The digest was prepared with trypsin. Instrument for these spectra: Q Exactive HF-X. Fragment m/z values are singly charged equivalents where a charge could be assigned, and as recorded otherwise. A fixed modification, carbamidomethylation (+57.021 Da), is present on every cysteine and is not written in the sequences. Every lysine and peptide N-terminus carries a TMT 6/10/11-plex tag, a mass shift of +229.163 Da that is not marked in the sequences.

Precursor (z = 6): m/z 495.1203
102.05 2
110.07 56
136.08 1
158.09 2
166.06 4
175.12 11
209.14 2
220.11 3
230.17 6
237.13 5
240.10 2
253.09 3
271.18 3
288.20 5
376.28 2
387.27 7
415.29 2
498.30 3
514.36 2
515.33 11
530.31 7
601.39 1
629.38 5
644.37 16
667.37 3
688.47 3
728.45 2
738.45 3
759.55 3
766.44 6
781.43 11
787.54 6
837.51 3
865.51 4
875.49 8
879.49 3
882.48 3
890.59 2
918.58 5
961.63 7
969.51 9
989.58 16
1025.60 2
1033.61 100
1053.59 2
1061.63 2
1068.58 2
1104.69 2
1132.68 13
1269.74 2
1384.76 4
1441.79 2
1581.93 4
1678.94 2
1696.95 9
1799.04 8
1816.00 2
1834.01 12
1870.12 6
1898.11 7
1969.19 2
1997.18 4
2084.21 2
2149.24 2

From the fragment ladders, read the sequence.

For precursor m/z 495.1203 and charge 6+: neutral mass 2964.678 Da.

y ladder from the C-terminus, baseline water + proton = 19.018:
y1 175.12: +156.10 = R
y2 288.20: +113.08 = L/I
y3 387.27: +99.07 = V
y4 515.33: +128.06 = Q
y5 644.37: +129.04 = E
y6 781.43: +137.06 = H
y7 882.48: +101.05 = T
y8 969.51: +87.03 = S
y9 1068.58: +99.07 = V
y 1581.93: +513.35 = tentatively K(+229.16) + R, order unknown
y 1696.95: +115.02 = D
y 1834.01: +137.06 = H
Step from the last y ion to MH+: 1131.68 = a gap, not read here

Beginning at a proton (1.007), read the b ions from the N-terminus:
b2 688.47: +687.46 = tentatively K(+229.16) + T, after taking off the terminal +229.16, order unknown
b3 787.54: +99.07 = V
b4 918.58: +131.04 = M
b5 1033.61: +115.03 = D
b6 1132.68: +99.07 = V
b7 1269.74: +137.06 = H
b8 1384.76: +115.02 = D
b9 1441.79: +57.03 = G
b10 1799.04: +357.25 = K(+229.16)
b11 1898.11: +99.07 = V
b12 1997.18: +99.07 = V
b13 2084.21: +87.03 = S

So far the sequence reads <gap 687.46>VMDVHDGKVVSTHEQVLR, with masses in place of the unread parts. Mass does not tell L from I, so L stands for either.

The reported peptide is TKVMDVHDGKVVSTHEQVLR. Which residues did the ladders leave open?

687.46: [TMT6plex]-TK[TMT6plex], 687.469 by calculation
The peptide's calculated mass is 2964.679 Da.

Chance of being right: 99%
Identified fragments: b5 at 1033.61; imm H at 110.07; y5 at 644.37; b6 at 1132.68; y14 at 1834.01; y4 at 515.33; y6 at 781.43; y1 at 175.12; y8 at 969.51; y13 at 1696.95; b10 at 1799.04; internal DGK at 530.31; y3 at 387.27; b11 at 1898.11; cleaved tag at 230.17; b3 at 787.54; a11 at 1870.12; internal VH at 237.13; y2 at 288.20; internal DGKV at 629.38; b4 at 918.58; y12 at 1581.93; b8 at 1384.76; b12 at 1997.18; internal HD at 253.09; a3 at 759.55; b2 at 688.47; y7 at 882.48; y4-NH3 at 498.30; y2-NH3 at 271.18; internal HDGK at 667.37; y14-H2O at 1816.00; internal GKV at 514.36; y9 at 1068.58; y13-H2O at 1678.94; internal GK at 415.29; imm E at 102.05; b13 at 2084.21; a12 at 1969.19; b7 at 1269.74; a6 at 1104.69; b9 at 1441.79; internal VH-CO at 209.14; y1-NH3 at 158.09; a4 at 890.59